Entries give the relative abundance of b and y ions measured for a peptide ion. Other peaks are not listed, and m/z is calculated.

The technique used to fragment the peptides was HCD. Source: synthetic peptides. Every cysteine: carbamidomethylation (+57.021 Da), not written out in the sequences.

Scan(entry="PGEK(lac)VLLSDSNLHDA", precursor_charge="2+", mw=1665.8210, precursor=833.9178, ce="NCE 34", mass=[155.081, 284.124, 342.141, 455.225, 484.240, 569.268, 583.309, 656.300, 696.393, 756.881, 771.327, 809.477, 858.359, 971.443, 1011.536, 1084.527, 1183.595, 1212.611, 1325.695, 1383.711, 1569.776], abundance=[200, 342, 645, 96, 999, 59, 464, 137, 219, 29, 58, 112, 300, 245, 44, 270, 140, 79, 61, 39, 36], ion=["b2", "b3", "y3", "y4", "b4", "y5", "b5", "y6", "b6", "y13^2", "y7", "b7", "y8", "y9", "b9", "y10", "y11", "b11", "b12", "y12", "y14"])

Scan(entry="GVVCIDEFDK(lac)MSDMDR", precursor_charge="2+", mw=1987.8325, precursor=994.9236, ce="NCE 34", mass=[157.097, 175.119, 256.166, 290.146, 421.186, 536.213, 623.245, 683.805, 754.286, 954.402, 1069.429, 1216.497, 1345.540, 1460.567, 1573.651], abundance=[574, 999, 500, 119, 651, 220, 589, 244, 363, 538, 405, 419, 236, 587, 135], ion=["b2", "y1", "b3", "y2", "y3", "y4", "y5", "b11^2", "y6", "y7", "y8", "y9", "y10", "y11", "y12"])

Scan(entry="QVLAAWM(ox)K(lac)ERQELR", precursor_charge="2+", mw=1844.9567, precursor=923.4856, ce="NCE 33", mass=[175.119, 228.134, 288.203, 341.218, 417.246], abundance=[737, 999, 402, 821, 205], ion=["y1", "b2", "y2", "b3", "y3"])

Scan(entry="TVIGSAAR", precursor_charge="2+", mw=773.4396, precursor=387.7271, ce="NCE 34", mass=[175.119, 201.123, 314.207, 371.229, 404.225, 461.247, 574.331], abundance=[999, 423, 131, 115, 40, 134, 34], ion=["y1", "b2", "b3", "b4", "y4", "y5", "y6"])

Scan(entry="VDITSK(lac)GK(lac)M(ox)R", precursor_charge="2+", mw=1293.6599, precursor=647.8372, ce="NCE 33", mass=[175.119, 215.103, 322.154, 328.187, 387.206, 390.208, 429.234, 433.724, 484.247, 522.270, 540.790, 579.292, 773.404, 779.408, 866.440, 967.488, 1080.572, 1195.599], abundance=[298, 451, 99, 157, 43, 105, 67, 106, 131, 69, 35, 754, 716, 394, 881, 999, 177, 150], ion=["y1", "b2", "y2", "b3", "b7^2", "y5^2", "b4", "y6^2", "y7^2", "y3", "y8^2", "y4", "b7", "y5", "y6", "y7", "y8", "y9"])

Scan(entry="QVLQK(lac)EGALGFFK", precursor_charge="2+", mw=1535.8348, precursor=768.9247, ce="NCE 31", mass=[147.113, 228.134, 294.181, 341.218, 498.271, 611.355, 622.338, 682.392, 739.414, 798.436, 855.457, 868.456, 926.494, 1039.578, 1068.572, 1196.631, 1309.715, 1390.737, 1408.783], abundance=[999, 643, 346, 488, 361, 233, 190, 102, 350, 67, 29, 761, 20, 124, 604, 305, 219, 36, 49], ion=["y1", "b2", "y2", "b3", "y4", "y5", "b11^2", "y6", "y7", "b6", "b7", "y8", "b8", "b9", "y9", "y10", "y11", "b12", "y12"])

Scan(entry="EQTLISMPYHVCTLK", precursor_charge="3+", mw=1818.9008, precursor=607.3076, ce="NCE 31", mass=[147.113, 258.108, 260.197, 359.156, 361.245, 379.205, 460.737, 509.263, 521.275, 574.783, 585.324, 618.299, 620.344, 674.841, 730.339, 731.383, 757.403, 781.907, 920.466, 1017.519, 1063.513, 1148.559, 1200.572, 1235.591, 1348.675], abundance=[233, 289, 58, 54, 31, 212, 53, 999, 198, 220, 11, 310, 184, 314, 10, 93, 230, 69, 128, 794, 2, 37, 9, 165, 56], ion=["y1", "b2", "y2", "b3", "y3", "y6^2", "y7^2", "y8^2", "y4", "y9^2", "b5", "y10^2", "y5", "y11^2", "b12^2", "y12^2", "y6", "y13^2", "y7", "y8", "b9", "y9", "b10", "y10", "y11"])

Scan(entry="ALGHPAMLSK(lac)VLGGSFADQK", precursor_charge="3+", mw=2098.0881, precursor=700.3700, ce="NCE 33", mass=[147.113, 185.128, 242.150, 275.171, 379.209, 390.198, 461.235, 476.262, 539.789, 547.299, 589.324, 608.304, 678.339, 695.336, 752.357, 791.423, 809.379, 878.455, 922.463, 1021.531, 1078.571, 1177.640], abundance=[74, 27, 110, 217, 141, 158, 157, 36, 97, 59, 40, 125, 151, 66, 266, 387, 999, 332, 613, 180, 347, 259], ion=["y1", "b2", "b3", "y2", "b4", "y3", "y4", "b5", "b10^2", "b6", "b11^2", "y5", "b7", "y6", "y7", "b8", "y8", "b9", "y9", "y10", "b10", "b11"])

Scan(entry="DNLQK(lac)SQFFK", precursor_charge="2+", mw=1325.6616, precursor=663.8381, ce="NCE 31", mass=[147.113, 230.077, 294.181, 343.161, 441.250, 471.220, 492.761, 569.308, 590.785, 656.340, 758.368, 856.456, 984.515, 1097.599, 1180.563], abundance=[542, 999, 247, 301, 219, 100, 53, 105, 80, 659, 8, 409, 175, 76, 10], ion=["y1", "b2", "y2", "b3", "y3", "b4", "y7^2", "y4", "b9^2", "y5", "b6", "y6", "y7", "y8", "b9"])

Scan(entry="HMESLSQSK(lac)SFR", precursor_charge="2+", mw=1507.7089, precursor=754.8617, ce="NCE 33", mass=[175.119, 269.107, 322.187, 398.149, 409.219, 485.181, 598.265, 685.297, 696.367, 824.426, 911.458, 1024.542, 1111.574, 1240.617, 1371.657], abundance=[94, 514, 34, 59, 44, 46, 27, 19, 104, 80, 294, 168, 404, 999, 590], ion=["y1", "b2", "y2", "b3", "y3", "b4", "b5", "b6", "y5", "y6", "y7", "y8", "y9", "y10", "y11"])